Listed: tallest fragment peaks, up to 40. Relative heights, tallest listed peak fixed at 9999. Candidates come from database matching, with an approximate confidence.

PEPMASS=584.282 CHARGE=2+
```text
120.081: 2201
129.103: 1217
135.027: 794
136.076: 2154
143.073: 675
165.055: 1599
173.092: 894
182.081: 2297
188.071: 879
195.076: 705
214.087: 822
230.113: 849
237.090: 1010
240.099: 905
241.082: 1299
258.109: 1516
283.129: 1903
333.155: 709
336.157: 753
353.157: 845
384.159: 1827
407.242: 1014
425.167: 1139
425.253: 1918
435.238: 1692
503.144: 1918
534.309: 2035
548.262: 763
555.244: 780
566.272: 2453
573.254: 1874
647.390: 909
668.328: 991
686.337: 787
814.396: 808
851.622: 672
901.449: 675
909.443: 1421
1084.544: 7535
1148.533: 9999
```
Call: QEVSELQATY [near certain]
Mods: none; Chemical formula: C50H78N12O20; Bonds covered: 6 of 9; Protein: Activating signal cointegrator 1 (TRIP4, Q15650); Protein positions: 479-488; Organism: Homo sapiens; Order taken from the database: Q1-E2, V3-E5
Fragment matches: 136.076 (imm(Y)), 182.081 (y1), 230.113 (a2), 240.099 (b2-H2O), 241.082 (b2-NH3), 258.109 (b2), 283.129 (y2), 336.157 (y3-H2O), 555.244 (b5-H2O), 573.254 (b5), 668.328 (b6-H2O), 686.337 (b6), 814.396 (b7)

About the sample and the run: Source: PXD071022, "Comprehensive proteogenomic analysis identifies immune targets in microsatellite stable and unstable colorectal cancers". The sample derives from Homo sapiens. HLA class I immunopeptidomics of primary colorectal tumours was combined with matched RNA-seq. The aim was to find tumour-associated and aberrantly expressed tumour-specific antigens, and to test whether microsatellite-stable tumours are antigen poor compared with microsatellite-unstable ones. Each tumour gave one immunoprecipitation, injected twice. Conditions of this sample: material: primary tumor tissue (sigmoid colon); clinical group: colon adenocarcinoma; extract: HLA class I peptides (W6/32 immunoprecipitation). The analysis was done without digesting the sample with a protease. The instrument used was Orbitrap Ascend.